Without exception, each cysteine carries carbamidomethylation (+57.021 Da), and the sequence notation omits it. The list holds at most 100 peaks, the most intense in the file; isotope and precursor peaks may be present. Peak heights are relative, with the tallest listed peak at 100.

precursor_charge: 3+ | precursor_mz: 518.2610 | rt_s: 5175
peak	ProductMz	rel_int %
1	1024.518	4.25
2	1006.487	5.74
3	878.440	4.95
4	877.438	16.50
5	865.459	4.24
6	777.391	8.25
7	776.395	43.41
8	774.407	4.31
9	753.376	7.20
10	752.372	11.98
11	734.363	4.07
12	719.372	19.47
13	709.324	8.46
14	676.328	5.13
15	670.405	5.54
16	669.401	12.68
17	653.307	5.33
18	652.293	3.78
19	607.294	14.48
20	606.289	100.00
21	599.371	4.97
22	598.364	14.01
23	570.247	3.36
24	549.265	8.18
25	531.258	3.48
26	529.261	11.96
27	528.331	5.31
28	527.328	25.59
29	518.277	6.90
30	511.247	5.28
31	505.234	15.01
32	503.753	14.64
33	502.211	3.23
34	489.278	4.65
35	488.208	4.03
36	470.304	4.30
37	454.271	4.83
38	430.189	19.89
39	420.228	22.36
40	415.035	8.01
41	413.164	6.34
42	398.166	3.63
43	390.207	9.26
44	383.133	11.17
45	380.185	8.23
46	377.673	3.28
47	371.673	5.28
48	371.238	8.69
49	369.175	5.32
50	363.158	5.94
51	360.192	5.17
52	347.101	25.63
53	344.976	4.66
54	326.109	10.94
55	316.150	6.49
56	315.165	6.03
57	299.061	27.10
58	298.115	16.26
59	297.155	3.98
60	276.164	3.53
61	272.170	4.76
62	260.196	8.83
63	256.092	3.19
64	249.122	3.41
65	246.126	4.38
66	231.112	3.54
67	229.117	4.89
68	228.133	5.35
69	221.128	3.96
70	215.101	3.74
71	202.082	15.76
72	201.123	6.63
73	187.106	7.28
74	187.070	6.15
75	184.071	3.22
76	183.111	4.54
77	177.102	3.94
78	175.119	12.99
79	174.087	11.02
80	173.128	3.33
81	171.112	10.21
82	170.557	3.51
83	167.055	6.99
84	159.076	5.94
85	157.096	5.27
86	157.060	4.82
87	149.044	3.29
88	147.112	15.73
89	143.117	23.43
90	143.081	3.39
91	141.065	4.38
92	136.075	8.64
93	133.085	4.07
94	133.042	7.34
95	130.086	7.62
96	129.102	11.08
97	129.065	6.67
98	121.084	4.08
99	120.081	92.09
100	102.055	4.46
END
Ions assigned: 606.289 -> y5 | 120.081 -> imm F | 776.395 -> y7 | 347.101 -> internal-GEC | 143.117 -> internal-GL-CO | 420.228 -> y3 | 430.189 -> b4 | 719.372 -> y6 | 877.438 -> y8 | 202.082 -> b2 | 147.112 -> y1 | 503.753 -> y9-H2O++ | 607.294 -> y5 M+1 | 529.261 -> b5 | 129.102 -> y1-H2O | 174.087 -> a2 | 171.112 -> internal-GL | 260.196 -> y2 | 777.391 -> y7 M+1 | 380.185 -> y7-NH3++ | 549.265 -> y4 | 130.086 -> y1-NH3 | 133.042 -> imm C(cam) | 187.106 -> internal-DV-CO | 201.123 -> internal-SL | 316.150 -> internal-SLD | 413.164 -> b4-NH3 | 187.070 -> internal-GE | 315.165 -> b3 | 159.076 -> internal-TG | 1006.487 -> y9-H2O | 228.133 -> internal-GLG | 511.247 -> b5-H2O | 360.192 -> y6++ | 676.328 -> b6 | 878.440 -> y8 M+1 | 229.117 -> internal-LD | 183.111 -> internal-SL-H2O | 102.055 -> imm E | 141.065 -> internal-TG-H2O | 1024.518 -> y9 | 121.084 -> imm F M+1 | 297.155 -> b3-H2O | 221.128 -> internal-FT-CO | 215.101 -> internal-DV | 231.112 -> internal-FT-H2O | 531.258 -> y4-H2O | 249.122 -> internal-FT | 173.128 -> internal-SL-CO | 184.071 -> b2-H2O
Potential peptides:
1. NSLDVFTGLGECLK 0.99
Mods: only the fixed ones | Chemical formula: C67H109N17O23S | Backbone bonds with an ion: 12 of 13 | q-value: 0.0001 | Species: Marchantia polymorpha

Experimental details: Sample species: Marchantia polymorpha. The digest was prepared with trypsin. MS instrument: Q Exactive Plus | fragmentation: HCD.